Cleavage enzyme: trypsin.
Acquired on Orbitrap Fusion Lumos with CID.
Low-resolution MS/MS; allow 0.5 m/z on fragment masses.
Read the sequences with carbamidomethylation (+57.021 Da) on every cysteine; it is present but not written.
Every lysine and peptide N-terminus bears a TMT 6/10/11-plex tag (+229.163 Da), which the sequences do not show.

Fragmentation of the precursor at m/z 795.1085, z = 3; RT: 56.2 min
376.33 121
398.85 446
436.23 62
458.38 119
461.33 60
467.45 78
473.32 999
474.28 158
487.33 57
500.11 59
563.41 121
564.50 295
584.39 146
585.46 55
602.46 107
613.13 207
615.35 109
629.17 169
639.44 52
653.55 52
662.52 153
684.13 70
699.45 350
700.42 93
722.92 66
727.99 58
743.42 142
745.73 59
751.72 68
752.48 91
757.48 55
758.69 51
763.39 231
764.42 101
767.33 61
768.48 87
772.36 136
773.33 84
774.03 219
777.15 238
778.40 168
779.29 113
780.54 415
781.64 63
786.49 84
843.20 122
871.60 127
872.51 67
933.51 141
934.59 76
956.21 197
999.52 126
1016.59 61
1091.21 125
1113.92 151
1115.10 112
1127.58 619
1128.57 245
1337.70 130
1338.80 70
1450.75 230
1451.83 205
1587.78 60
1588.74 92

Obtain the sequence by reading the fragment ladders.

The neutral mass is 2382.304 Da for the 3+ precursor at m/z 795.1085.

For the y series, read from the C-terminus and start from water plus a proton (19.018):
y1 376.33: +357.31 = K(+229.16)
y2 473.32: +96.99 = P
y3 602.46: +129.14 = E
y4 699.45: +96.99 = P
y6 933.51: +234.06 = tentatively A + Y, or F + S, or H + P, or M(+15.99) + S, order unknown
What remains between the final y ion and the whole peptide (MH+)? 1449.80 = an open gap

b ladder (N-terminus first), start = proton (1.007):
b2 487.33: +486.32 = tentatively A + W, or C(+57.02) + P, or E + Q, or R + T, after taking off the terminal +229.16, order unknown
b3 615.35: +128.02 = Q
b4 743.42: +128.07 = Q
b5 871.60: +128.18 = Q
b6 999.52: +127.92 = Q
b7 1127.58: +128.06 = Q
b9 1337.70: +210.12 = tentatively L/I + P, order unknown
b10 1450.75: +113.05 = L/I
b11 1587.78: +137.03 = H

Joining the ladders at b 1587.78 and y 699.45: 97.09 = P

Putting the steps together: (486.32 Da)QQQQQ(210.12 Da)LHPPEPK. This is not a full sequence. L stands for leucine or isoleucine, which have the same mass.

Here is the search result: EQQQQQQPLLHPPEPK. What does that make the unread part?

- [+229.1629]-EQ: calculated 486.264, observed 486.32
- PL: calculated 210.137, observed 210.12
The whole peptide comes to 2382.306 Da, against 2382.304 measured.

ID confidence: firm, 99%
Annotation:
376.33: y(1)
398.85: y(5)²⁺
436.23: b(5)²⁺
467.45: y(6)²⁺
473.32: y(2)
474.28: y(2) isotope
487.33: b(2)
564.50: b(7)²⁺
584.39: y(3)-H2O
585.46: y(3)-H2O isotope
602.46: y(3)
613.13: b(8)²⁺
615.35: b(3)
629.17: y(9)²⁺
684.13: y(10)-H2O²⁺
699.45: y(4)
700.42: y(4) isotope
743.42: b(4)
843.20: b(12)²⁺
871.60: b(5)
872.51: b(5) isotope
933.51: y(6)
934.59: y(6) isotope
956.21: b(14)²⁺
999.52: b(6)
1127.58: b(7)
1128.57: b(7) isotope
1337.70: b(9)
1338.80: b(9) isotope
1450.75: b(10)
1451.83: b(10) isotope
1587.78: b(11)